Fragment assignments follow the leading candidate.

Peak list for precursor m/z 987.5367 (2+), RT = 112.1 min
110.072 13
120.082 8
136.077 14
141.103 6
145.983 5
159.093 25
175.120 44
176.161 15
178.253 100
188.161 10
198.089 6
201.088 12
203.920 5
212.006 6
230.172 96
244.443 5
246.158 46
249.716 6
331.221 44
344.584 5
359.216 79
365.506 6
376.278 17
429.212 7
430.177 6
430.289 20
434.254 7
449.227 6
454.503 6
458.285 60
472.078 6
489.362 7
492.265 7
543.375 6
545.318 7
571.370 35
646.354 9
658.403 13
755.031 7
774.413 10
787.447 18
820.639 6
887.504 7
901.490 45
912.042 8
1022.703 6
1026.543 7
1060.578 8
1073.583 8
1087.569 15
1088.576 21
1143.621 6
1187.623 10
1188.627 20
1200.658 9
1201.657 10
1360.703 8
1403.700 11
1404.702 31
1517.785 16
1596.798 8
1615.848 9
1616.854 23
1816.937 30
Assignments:
ion	m/z
y1+ +R	175.120
y2+ +A	246.158
y6+	646.354
y7+ +Q	774.413
y8+ +L	887.504
y9+ +W	1073.583
y10+ +N	1187.623
y12+ +SE	1403.700
y14+ +VI	1615.848
b1+ +[TMT6plex]-E	359.216
b2+ +V	458.285
b3+ +I	571.370
b4+ +S	658.403
b5+ +E	787.447
b6+ +N	901.490
b7+ +W	1087.569
b8+ +L	1200.658
y4-NH3+	429.212
a1+	331.221
a2+	430.289
a3+	543.375
internal-AE	201.088
internal-ENW	430.177
Imm-W	159.093
whole tag	230.172
b8+ 13C	1201.657
Candidates, best first:
1. [TMT6plex]-EVISENWLQSIAEAR - near certain
Molecular formula: C84[13C]4H141N22[15N]O28 | Precursor error: +8.5 ppm | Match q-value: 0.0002 | Source protein: Trigger factor domain protein (Dhaf_0724, B8FW02) | Protein's organism: Desulfitobacterium hafniense | Residues whose order the peaks leave open: S10-E13

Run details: Species of origin: Desulfitobacterium hafniense DCB-2. Recorded for this sample: strain: DCB-2; material: cells; extract: OFF-Gel peptide fraction; fraction: 01. Protein digestion was performed with trypsin. Spectra were acquired by HCD fragmentation; the instrument was Orbitrap Fusion Lumos.